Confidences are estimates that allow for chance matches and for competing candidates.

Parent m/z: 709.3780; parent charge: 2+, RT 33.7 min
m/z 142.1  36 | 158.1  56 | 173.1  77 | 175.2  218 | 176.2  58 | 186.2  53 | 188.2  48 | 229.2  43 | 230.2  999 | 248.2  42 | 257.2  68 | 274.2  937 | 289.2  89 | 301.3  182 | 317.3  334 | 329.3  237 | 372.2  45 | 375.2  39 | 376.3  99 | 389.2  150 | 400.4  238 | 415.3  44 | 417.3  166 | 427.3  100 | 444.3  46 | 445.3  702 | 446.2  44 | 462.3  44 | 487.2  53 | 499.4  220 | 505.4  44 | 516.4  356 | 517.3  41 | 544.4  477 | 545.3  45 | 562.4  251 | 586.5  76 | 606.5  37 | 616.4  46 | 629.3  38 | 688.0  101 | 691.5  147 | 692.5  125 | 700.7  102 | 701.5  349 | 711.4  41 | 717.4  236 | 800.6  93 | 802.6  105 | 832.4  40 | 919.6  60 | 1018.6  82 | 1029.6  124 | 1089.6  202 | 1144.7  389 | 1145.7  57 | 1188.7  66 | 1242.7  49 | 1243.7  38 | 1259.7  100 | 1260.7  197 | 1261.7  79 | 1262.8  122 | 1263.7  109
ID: [TMT6plex]-VAVSDVNDDVR
Estimated confidence: 99%
Precursor error: +0.2 ppm
Intensity explained: 43%
Bonds covered: 9 of 10
From protein: 26S proteasome non-ATPase regulatory subunit 1 (PSMD1, Q99460)
Organism: Homo sapiens
Observed mass: 1416.741 Da
Order taken from the database: N7-D8
What each peak is: y1 (175.2) | y2 (274.2) | y3 (389.2) | y6 (717.4) | y7 (832.4) | y8 (919.6) | y9 (1018.6) | y10 (1089.6) | b1 (329.3) | b2 (400.4) | b3 (499.4) | b4 (586.5) | b5 (701.5) | b6 (800.6) | b8 (1029.6) | b9 (1144.7) | b10 (1243.7) | y1-NH3 (158.1) | y2-NH3 (257.2) | y4-NH3 (487.2) | a1 (301.3) | p-H2O++ (700.7) | b9 iso1 (1145.7)

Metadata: Species of origin: Homo sapiens. Proteolytic enzyme: trypsin. Instrument used: Orbitrap Fusion. Fragmentation used: HCD. MS2 resolution: low (0.5 m/z tolerance).